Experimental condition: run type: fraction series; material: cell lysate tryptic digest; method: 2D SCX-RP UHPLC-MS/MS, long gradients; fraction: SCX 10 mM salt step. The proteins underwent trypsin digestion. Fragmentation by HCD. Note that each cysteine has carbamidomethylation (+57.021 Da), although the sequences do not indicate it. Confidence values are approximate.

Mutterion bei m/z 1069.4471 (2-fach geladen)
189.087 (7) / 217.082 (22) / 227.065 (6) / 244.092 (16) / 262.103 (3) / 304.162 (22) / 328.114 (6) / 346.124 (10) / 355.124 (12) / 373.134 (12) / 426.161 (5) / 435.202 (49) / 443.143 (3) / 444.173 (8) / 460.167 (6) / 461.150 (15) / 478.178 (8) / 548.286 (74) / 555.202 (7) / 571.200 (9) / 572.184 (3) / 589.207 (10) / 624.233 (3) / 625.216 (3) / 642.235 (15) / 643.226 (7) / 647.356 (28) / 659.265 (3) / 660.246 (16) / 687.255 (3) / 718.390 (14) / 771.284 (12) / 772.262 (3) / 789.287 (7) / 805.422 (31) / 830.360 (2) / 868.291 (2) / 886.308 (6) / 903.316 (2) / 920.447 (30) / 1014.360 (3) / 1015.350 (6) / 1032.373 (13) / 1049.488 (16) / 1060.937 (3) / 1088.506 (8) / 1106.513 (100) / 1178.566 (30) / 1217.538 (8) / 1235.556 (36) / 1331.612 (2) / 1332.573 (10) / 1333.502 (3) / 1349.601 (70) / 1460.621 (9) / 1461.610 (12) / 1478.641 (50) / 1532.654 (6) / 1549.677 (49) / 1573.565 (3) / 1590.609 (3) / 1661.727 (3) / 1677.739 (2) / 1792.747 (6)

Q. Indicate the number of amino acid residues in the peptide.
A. Number of residues: 19.

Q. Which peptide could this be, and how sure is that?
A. SEQ(+0.98)DQAENEGEDSAVLMER - firm

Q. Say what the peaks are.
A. y2 (304.16), y3 (435.20), y4 (548.29), y5 (647.36), y6 (718.39), y7 (805.42), y8 (920.45), y9 (1049.49), y10 (1106.51), y11 (1235.56), y12 (1349.60), y13 (1478.64), y14 (1549.68), y15 (1677.74), y16 (1792.75), b2 (217.08), b3 (346.12), b4 (461.15), b5 (589.21), b6 (660.25), b7 (789.29), b9 (1032.37), b15 (1590.61), y10-H2O (1088.51), y11-H2O (1217.54), y12-NH3 (1332.57), y13-H2O (1460.62), y13-NH3 (1461.61), y14-NH3 (1532.65), y15-H2O++ (830.36), b3-H2O (328.11), b4-H2O (443.14), b5-H2O (571.20), b5-NH3 (572.18), b6-H2O (642.24), b6-NH3 (643.23), b7-H2O (771.28), b7-NH3 (772.26), b8-NH3 (886.31), b9-H2O (1014.36), b9-NH3 (1015.35), b15-NH3 (1573.57), a2 (189.09), precursor-NH3++ (1060.94), DQ internal (244.09), Q(+0.98)DQ internal (373.13), Q(+0.98)DQA internal (444.17)

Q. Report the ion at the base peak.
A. Identity of m/z 1106.513: y10 - the last 10 residues (GEDSAVLMER), charge 1+.

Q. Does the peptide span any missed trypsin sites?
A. No.